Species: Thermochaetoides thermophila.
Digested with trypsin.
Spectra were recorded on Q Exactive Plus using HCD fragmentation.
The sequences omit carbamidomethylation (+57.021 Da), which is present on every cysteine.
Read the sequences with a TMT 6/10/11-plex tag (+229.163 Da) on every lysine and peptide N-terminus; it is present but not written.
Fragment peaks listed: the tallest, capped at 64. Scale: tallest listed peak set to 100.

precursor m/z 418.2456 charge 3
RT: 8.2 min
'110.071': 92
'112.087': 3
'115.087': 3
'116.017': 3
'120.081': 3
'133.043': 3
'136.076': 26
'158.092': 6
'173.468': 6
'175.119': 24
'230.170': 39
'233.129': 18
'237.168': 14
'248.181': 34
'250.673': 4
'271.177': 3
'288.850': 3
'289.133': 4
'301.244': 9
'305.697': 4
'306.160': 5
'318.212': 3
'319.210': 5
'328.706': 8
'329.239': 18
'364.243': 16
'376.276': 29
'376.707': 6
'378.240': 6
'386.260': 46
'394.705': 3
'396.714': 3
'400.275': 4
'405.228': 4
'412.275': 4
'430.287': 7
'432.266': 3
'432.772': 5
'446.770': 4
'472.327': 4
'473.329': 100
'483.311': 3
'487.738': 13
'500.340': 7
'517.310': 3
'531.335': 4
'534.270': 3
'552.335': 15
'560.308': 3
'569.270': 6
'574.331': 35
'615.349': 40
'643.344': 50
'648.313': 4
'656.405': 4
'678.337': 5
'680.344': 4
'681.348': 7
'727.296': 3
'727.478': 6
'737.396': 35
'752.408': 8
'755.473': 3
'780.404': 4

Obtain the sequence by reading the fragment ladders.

Neutral mass 1251.715 Da (precursor m/z 418.2456, 3+).

b ladder, read from the N-terminal end, beginning with a proton (1.007):
b1 329.239: +328.232 = V with the terminal +229.16
b2 386.260: +57.021 = G
b3 483.311: +97.051 = P
b4 643.344: +160.033 = C(+57.02)
b5 780.404: +137.060 = H
(MH+ - H2O) less the final b ion: 454.31 = tentatively K(+229.16) + P, order unknown

These steps get as far as VGPCH<454.31>, leaving the gaps open.

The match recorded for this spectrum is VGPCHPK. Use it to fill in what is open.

PK[TMT6plex] weighs 454.311, for the gap of 454.31.
Peptide mass: 1251.716 Da (calculated).

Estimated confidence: 99%
Ion assignments: 110.071 [H immonium], 133.043 [C(cam) immonium], 230.170 [tag ion], 237.168 [y_2(2+)], 301.244 [a_1], 305.697 [y_3(2+)], 329.239 [b_1], 376.276 [y_1], 386.260 [b_2], 473.329 [y_2], 483.311 [b_3], 615.349 [a_4], 643.344 [b_4], 752.408 [y_4-18], 780.404 [b_5]